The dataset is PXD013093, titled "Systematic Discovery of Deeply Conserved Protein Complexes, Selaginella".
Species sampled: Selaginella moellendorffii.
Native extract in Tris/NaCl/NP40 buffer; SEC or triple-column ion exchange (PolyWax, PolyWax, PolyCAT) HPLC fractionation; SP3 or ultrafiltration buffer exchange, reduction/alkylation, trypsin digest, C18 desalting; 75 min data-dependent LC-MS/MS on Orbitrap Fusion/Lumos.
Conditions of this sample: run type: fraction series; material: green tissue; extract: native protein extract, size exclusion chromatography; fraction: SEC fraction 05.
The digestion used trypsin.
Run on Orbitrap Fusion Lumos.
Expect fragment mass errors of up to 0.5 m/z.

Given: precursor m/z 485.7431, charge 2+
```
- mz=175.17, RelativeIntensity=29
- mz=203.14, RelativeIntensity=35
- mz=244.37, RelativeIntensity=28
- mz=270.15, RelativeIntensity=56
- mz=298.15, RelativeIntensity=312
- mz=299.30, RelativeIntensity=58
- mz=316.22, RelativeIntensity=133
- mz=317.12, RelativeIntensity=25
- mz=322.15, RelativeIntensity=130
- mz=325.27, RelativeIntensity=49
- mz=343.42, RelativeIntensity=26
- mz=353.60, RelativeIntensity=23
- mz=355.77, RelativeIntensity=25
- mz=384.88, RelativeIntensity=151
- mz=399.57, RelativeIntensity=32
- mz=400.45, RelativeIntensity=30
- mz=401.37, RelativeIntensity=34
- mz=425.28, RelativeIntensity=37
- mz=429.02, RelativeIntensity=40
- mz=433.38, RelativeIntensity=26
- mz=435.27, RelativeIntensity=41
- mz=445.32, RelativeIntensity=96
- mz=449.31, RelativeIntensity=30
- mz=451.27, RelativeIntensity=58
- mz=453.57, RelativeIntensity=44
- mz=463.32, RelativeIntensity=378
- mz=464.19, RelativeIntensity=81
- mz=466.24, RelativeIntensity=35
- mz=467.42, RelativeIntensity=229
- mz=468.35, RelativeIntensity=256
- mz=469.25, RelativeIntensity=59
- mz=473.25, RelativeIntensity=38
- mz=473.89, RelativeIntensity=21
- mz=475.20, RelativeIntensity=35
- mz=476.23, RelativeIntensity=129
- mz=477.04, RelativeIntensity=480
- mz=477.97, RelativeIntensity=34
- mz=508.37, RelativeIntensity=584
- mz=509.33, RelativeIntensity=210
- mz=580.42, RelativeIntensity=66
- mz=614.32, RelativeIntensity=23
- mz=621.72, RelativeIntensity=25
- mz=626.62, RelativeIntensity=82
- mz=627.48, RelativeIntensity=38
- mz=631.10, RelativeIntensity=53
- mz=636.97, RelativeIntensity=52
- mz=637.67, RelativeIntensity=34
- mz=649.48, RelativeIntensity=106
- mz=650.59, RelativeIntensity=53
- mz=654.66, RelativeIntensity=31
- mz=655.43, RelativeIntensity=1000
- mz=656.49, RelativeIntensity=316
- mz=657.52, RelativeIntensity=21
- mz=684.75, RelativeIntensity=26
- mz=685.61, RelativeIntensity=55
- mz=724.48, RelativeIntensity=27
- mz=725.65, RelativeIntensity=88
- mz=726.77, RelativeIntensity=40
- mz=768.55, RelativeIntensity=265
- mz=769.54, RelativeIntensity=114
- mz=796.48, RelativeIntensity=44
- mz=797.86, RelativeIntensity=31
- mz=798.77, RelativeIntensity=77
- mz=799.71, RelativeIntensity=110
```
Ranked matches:
- DSLFWFR [99%]
Elemental formula: C48H63N11O11 | Monoisotopic mass: 969.4709 Da | Error: +0.8 ppm | Matched intensity: 66% | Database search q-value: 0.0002 | Protein match: MLO-like protein (MLO, D8SGU5) | Residues: 354-360
Annotation: b2 = 203.14 | b3-H2O = 298.15 | b3 = 316.22 | y2 = 322.15 | y5 2+ = 384.88 | a4 = 435.27 | b4-H2O = 445.32 | b4 = 463.32 | b4 isotope = 464.19 | precursor-H2O 2+ = 477.04 | y3 = 508.37 | y3 isotope = 509.33 | b5 = 649.48 | b5 isotope = 650.59 | y4 = 655.43 | y4 isotope = 656.49 | y5 = 768.55 | y5 isotope = 769.54 | b6 = 796.48